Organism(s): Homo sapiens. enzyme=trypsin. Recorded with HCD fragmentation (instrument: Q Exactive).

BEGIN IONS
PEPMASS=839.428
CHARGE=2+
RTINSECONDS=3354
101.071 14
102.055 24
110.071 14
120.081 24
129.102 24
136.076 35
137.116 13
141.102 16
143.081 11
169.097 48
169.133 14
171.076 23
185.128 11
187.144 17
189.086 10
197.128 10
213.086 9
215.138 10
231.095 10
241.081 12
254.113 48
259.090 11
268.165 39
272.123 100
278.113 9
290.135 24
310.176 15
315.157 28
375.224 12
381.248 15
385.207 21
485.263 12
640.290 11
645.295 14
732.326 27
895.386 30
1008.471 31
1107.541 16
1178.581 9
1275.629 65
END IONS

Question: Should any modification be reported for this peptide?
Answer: Yes, it is modified: carbamidomethylation on C11, carbamidomethylation on C14 and a heavy SILAC label on K15.

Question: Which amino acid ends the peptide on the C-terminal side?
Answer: K = lysine.

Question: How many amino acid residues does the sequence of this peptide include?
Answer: Peptide length = 15 residues.

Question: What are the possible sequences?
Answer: TSTLPAVLYSC[+57.0215]GIC[+57.0215]K[+8.0142] (prob. 99%)

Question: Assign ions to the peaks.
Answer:
272.123: b_3-18
1275.629: y_11
169.097: PA internal
268.165: PAV internal
136.076: Y immonium
1008.471: y_8
895.386: y_7
315.157: y_2
732.326: y_6
290.135: b_3
171.076: b_2-18
385.207: b_4-18
187.144: TL-28 internal
1107.541: y_9
141.102: PA-28 internal
381.248: LPAV internal
645.295: y_5
137.116: y_1-18
485.263: y_4
215.138: TL internal
189.086: b_2
197.128: TL-18 internal
1178.581: y_10

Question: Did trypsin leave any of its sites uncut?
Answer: Zero.

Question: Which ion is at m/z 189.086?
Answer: The identity of the m/z 189.086 peak is b_2: the first 2 residues (TS), charge 1+.

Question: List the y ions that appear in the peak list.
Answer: y2, y4, y5, y6, y7, y8, y9, y10 and y11.